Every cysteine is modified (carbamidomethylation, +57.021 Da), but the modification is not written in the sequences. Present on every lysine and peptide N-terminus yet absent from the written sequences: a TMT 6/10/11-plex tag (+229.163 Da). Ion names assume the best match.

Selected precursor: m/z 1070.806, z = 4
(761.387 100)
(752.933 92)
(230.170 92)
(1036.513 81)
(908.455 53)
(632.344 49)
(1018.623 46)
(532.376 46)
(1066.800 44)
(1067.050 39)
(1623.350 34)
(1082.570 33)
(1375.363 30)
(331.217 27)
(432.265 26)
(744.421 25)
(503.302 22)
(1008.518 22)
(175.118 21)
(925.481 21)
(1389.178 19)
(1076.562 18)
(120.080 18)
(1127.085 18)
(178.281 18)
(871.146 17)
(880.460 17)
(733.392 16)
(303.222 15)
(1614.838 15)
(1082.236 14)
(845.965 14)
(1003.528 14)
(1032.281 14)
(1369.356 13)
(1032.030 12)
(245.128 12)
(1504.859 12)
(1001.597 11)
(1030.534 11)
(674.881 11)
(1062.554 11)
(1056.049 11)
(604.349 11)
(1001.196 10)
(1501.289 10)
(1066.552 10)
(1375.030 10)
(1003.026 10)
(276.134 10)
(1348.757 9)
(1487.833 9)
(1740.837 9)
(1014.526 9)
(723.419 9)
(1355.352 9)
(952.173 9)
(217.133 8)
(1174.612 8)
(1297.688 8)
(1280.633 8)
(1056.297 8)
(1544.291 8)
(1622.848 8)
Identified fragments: {"120.08": "imm(F)", "175.12": "y1", "217.13": "int(PF-CO)", "230.17": "whole tag", "245.13": "int(PF)", "276.13": "int(FQ)", "303.22": "a1", "331.22": "b1", "432.27": "b2", "503.30": "b3", "532.38": "y2", "604.35": "a4", "632.34": "b4", "733.39": "a5", "744.42": "y10-NH3^2+", "752.93": "y10^2+", "761.39": "b5", "845.97": "y12^2+", "880.46": "a6", "908.46": "b6", "1001.60": "y6-NH3", "1003.03": "y16^2+", "1003.53": "y16^2+ isotope", "1008.52": "a7", "1014.53": "b13^2+", "1018.62": "y6", "1036.51": "b7", "1056.05": "b14-H2O^2+", "1066.55": "p-NH3^4+", "1066.80": "p-NH3^4+ isotope", "1067.05": "p-NH3^4+ 2nd isotope", "1076.56": "y17^2+", "1082.24": "y24^3+", "1082.57": "y24^3+ isotope", "1127.09": "y18^2+", "1280.63": "b9", "1369.36": "b30^3+", "1487.83": "y10-NH3", "1504.86": "y10", "1622.85": "y24^2+"}
Call: TTAEEFQPFFNEKTFGAGEADCGLRPLFEKR (99%)
Mods: only the fixed ones

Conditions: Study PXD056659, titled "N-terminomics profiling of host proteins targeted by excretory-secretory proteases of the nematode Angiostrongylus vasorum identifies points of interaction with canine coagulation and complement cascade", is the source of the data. The study covers Canis lupus familiaris and Angiostrongylus vasorum. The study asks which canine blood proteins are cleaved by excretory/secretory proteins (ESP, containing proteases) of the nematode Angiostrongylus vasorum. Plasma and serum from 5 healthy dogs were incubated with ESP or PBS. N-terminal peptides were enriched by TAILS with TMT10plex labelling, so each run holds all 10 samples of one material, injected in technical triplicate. The sample: material: serum; health: healthy; tmt channels: Angiostrongylus vasorum ESP-treated and PBS control, 5 dogs each; extract: post-polymer N-terminal peptides (TAILS). enzyme=trypsin. Fragment spectra were generated by HCD and measured on Orbitrap Fusion Lumos.